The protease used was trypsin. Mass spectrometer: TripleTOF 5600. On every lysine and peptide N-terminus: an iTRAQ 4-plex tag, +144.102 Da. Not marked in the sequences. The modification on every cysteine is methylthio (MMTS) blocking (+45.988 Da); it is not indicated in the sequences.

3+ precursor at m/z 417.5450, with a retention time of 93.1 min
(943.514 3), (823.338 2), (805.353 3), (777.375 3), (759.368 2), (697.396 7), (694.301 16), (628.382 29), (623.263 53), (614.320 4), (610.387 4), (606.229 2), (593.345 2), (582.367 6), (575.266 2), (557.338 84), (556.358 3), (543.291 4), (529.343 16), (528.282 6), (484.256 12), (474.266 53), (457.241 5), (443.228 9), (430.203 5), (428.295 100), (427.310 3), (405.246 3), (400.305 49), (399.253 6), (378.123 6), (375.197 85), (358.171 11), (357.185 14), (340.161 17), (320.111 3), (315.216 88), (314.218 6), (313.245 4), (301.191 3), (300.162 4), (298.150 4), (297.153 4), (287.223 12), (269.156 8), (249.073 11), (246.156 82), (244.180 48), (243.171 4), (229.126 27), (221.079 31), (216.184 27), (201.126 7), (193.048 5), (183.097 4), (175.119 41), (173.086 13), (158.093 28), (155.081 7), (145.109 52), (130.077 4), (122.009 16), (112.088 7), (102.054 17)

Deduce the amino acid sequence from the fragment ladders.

With m/z 417.5450 and charge 3+, the precursor has a neutral mass of 1249.613 Da.

y series | from C-terminus | start H2O + H+ (19.018):
y1 175.119: +156.101 = R
y2 246.156: +71.037 = A
y3 375.197: +129.041 = E
y4 474.266: +99.069 = V
y5 623.263: +148.997 = C(+45.99)
y6 694.301: +71.038 = A
y7 823.338: +129.037 = E
Delta mass, final y ion to intact peptide (MH+): 427.28 = an open gap

Stepping through the b ions from the N-terminus, beginning from a proton (1.007):
b1 244.180: +243.173 = V with the terminal +144.10
b2 315.216: +71.036 = A
b3 428.295: +113.079 = L/I
b4 557.338: +129.043 = E
b5 628.382: +71.044 = A
b6 777.375: +148.993 = C(+45.99)

Matched to VALEACVEAR, 1249.628 Da calc. The steps do not tell L from I, so the letters chosen there are not shown by the ladders.

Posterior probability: 0.99
Peak labels: 428.295 is b3 | 315.216 is b2 | 375.197 is y3 | 557.338 is b4 | 246.156 is y2 | 623.263 is y5 | 474.266 is y4 | 145.109 is cleaved tag | 400.305 is a3 | 244.180 is b1 | 175.119 is y1 | 221.079 is int(CV-CO) | 628.382 is b5 | 158.093 is y1-NH3 | 216.184 is a1 | 229.126 is y2-NH3 | 102.054 is imm. E | 694.301 is y6 | 529.343 is a4 | 357.185 is y3-H2O | 287.223 is a2 | 249.073 is int(CV) | 358.171 is y3-NH3 | 112.088 is imm. R-NH3 | 457.241 is y4-NH3 | 777.375 is b6 | 320.111 is int(ACV) | 823.338 is y7 | 759.368 is b6-H2O | 606.229 is y5-NH3